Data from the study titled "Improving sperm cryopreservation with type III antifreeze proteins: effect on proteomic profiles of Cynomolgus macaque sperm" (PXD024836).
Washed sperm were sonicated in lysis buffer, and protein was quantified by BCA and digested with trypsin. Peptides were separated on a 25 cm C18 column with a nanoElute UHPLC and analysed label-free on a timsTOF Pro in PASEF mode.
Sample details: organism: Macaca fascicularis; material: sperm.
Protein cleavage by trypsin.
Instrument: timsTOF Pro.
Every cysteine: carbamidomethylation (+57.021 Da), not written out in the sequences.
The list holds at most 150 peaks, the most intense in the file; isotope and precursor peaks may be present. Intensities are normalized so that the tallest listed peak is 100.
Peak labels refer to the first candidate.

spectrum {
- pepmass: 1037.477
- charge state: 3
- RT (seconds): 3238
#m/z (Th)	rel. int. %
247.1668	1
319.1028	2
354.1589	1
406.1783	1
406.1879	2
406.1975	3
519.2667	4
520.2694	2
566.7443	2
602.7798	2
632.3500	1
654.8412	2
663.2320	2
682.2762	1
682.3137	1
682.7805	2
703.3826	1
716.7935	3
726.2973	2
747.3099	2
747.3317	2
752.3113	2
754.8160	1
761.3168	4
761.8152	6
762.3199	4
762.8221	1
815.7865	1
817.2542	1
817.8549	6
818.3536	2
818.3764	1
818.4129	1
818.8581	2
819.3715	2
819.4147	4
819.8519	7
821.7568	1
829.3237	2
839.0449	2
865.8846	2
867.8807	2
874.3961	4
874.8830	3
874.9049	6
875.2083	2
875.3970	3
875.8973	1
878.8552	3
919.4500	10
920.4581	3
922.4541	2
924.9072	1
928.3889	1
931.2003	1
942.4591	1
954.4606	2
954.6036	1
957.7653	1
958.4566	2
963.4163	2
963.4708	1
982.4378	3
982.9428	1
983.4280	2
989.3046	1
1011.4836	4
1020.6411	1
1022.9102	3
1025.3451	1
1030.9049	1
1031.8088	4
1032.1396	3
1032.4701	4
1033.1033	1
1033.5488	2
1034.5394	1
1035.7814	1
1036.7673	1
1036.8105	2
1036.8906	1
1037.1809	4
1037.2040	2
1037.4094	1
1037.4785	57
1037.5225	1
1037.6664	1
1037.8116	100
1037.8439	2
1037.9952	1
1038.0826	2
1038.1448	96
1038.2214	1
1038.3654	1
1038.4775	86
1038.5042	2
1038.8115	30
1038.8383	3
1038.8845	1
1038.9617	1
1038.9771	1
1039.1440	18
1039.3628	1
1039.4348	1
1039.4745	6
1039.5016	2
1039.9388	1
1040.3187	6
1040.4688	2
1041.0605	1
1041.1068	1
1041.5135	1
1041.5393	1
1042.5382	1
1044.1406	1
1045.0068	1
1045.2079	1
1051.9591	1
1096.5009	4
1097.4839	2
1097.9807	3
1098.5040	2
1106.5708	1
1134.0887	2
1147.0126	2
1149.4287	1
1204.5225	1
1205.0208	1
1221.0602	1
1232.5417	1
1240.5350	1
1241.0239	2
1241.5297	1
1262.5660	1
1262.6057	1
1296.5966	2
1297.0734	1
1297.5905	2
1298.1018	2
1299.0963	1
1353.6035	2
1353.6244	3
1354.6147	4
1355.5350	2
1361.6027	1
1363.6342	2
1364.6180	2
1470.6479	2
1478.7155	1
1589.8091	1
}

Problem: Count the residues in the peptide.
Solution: Peptide length = 27 residues.

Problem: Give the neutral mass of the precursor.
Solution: With 1.00728 as the proton mass, (m/z − 1.00728) × 3 = 3109.409 Da.

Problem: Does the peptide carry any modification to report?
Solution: Modifications to report: none.

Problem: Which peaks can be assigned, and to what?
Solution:
y3 +CAR: 406.19
y4 +I: 519.27
y5 +I: 632.35
y6 +A: 703.38
y7 +D: 818.41
y8 +T: 919.45
y11 +DDL: 1262.61
y12 +T: 1363.63
y12^2: 682.31
y14 +LI: 1589.81
y17^2 +CSA: 954.46
y19^2 +VA: 1039.50
b9^2: 566.74
b11^2 +AC: 682.28
b13^2 +SA: 761.32
b14^2 +L: 817.85
b15^2 +I: 874.40
b16^2 +T: 924.91
b17^2 +D: 982.44
b18^2 +D: 1039.94
b19^2 +L: 1096.50
b20^2 +T: 1147.01
b21^2 +D: 1204.52
b23^2 +AI: 1296.60
y24-18^2: 1361.60
b3-17: 354.16
b12-18^2: 716.79
b13-18^2: 752.31
b15-17^2: 865.88
precursor-17^3: 1031.81
precursor^3: 1037.48
internal ACS: 319.10
y4 iso1: 520.27
b13^2 iso1: 761.82
b13^2 iso2: 762.32
b13^2 iso3: 762.82
b14^2 iso1: 818.35
b14^2 iso2: 818.86
b15^2 iso1: 874.90
y8 iso1: 920.46
b17^2 iso1: 982.94
precursor-17^3 iso1: 1032.14
precursor-17^3 iso2: 1032.47
precursor^3 iso1: 1037.81
b21^2 iso1: 1205.02

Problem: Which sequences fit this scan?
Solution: LQENNHCHVACSALITDDLTDAIICAR (99%)

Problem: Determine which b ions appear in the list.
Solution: b9, b11, b13, b14, b15, b16, b17, b18, b19, b20, b21 and b23.

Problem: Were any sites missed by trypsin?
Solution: No site was missed.

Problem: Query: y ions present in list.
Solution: y3, y4, y5, y6, y7, y8, y11, y12, y14, y17 and y19.